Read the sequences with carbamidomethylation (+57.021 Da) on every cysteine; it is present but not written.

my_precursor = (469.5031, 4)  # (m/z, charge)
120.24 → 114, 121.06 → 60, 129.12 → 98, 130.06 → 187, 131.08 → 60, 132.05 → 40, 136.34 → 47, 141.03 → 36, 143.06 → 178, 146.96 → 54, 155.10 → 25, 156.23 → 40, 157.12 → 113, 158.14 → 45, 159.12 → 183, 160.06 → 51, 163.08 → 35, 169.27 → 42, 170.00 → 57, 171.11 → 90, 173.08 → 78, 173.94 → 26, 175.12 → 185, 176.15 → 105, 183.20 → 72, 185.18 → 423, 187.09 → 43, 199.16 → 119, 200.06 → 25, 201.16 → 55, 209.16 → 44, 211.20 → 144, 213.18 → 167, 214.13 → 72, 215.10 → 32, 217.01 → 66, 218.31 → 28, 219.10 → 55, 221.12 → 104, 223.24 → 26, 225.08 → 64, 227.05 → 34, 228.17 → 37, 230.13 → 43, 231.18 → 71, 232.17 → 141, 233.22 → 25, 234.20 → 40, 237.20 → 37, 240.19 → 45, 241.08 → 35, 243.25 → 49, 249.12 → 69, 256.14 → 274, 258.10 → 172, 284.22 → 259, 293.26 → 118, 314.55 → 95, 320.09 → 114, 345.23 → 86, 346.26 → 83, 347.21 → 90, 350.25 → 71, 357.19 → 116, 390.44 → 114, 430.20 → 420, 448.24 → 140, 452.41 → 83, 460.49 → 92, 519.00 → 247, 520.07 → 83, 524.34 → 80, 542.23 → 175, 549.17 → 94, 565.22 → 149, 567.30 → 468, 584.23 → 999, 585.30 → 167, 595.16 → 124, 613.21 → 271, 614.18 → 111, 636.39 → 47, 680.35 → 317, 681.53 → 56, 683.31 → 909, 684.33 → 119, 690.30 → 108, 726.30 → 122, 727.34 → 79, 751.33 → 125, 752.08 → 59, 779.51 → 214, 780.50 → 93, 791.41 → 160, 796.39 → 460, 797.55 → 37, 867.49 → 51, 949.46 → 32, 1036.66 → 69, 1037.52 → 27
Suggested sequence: EHAM(ox)GAILSGIVLHGPTR [very high, 99%]
Formula: C81H135N25O24S
Mass error: +0.0 ppm
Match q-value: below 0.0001
Source protein: Transketolase (tkt, A0QWY0)
Measured neutral mass: 1873.983 Da
Order not shown by the fragments: E1-G5, S9-I11, P16-T17
What each peak is: 157.12: y1-18 | 175.12: y1 | 187.09: y3^2 | 249.12: b2-18 | 284.22: y5^2 | 320.09: b3-18 | 390.44: y7^2 | 430.20: y4 | 519.00: y10^2 | 542.23: b5 | 567.30: y5 | 595.16: b6-18 | 613.21: b6 | 614.18: b6 M+1 | 680.35: y6 | 681.53: y6 M+1 | 726.30: b7 | 752.08: b15^2 | 779.51: y7 | 780.50: y7 M+1 | 791.41: b16-18^2 | 1036.66: y10 | 1037.52: y10 M+1

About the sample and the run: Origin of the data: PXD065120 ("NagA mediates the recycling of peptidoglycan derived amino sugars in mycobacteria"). The sample comes from Mycolicibacterium smegmatis. Conditions of this sample: material: whole cells; medium: Middlebrook 7H9; time: mid-exponential phase (OD600 0.8); genotype: nagA deletion mutant. Enzymatic digestion was performed using trypsin. The instrument in this experiment was Orbitrap Fusion. Low-resolution MS/MS; allow 0.5 m/z on fragment masses.